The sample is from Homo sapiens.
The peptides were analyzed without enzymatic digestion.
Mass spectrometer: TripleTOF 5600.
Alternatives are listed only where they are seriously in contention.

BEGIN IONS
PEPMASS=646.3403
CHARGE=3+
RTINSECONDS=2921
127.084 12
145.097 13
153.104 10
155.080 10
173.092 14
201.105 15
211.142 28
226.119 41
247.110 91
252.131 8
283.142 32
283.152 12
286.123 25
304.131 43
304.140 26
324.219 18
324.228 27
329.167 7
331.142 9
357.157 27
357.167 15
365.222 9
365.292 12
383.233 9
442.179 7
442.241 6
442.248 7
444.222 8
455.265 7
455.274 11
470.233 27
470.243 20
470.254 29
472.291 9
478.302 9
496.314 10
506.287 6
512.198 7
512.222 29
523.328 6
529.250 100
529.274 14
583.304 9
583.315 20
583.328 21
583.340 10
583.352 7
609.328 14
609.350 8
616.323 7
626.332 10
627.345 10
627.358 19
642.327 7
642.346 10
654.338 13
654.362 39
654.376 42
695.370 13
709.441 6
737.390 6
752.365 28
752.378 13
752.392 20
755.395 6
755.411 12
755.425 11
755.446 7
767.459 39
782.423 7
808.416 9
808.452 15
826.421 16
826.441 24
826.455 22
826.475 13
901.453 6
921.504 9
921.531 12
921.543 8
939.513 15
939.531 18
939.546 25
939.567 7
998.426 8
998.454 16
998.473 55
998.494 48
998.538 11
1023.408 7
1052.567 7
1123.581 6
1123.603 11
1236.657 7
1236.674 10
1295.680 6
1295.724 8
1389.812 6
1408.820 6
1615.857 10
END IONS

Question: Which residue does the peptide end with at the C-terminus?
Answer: Methionine [M].

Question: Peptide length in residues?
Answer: Number of residues: 19.

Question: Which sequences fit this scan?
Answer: ATPLLMQALPMGALPQGPM
Est. probability: 99%

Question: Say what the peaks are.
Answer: 145.10 -> a2; 155.08 -> b2-H2O; 173.09 -> b2; 247.11 -> y2; 252.13 -> b3-H2O; 283.14 -> internal-PQG; 286.12 -> y3-H2O; 304.13 -> y3; 324.23 -> internal-PLL; 331.14 -> internal-MQA; 357.16 -> internal-PMGA; 365.22 -> b4-H2O; 383.23 -> b4; 444.22 -> internal-LMQA; 455.27 -> internal-PLLM; 470.24 -> internal-PMGAL; 478.30 -> b5-H2O; 496.31 -> b5; 512.22 -> y5-NH3; 529.25 -> y5; 583.33 -> internal-PLLMQ; 609.35 -> b6-H2O; 627.36 -> b6; 642.33 -> y6; 654.36 -> internal-PLLMQA; 737.39 -> b7-H2O; 755.41 -> b7; 808.45 -> b8-H2O; 826.46 -> b8; 901.45 -> y9; 921.53 -> b9-H2O; 939.53 -> b9; 998.47 -> y10; 1295.68 -> b13; 1615.86 -> b16-H2O

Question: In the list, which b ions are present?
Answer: b2, b4, b5, b6, b7, b8, b9 and b13.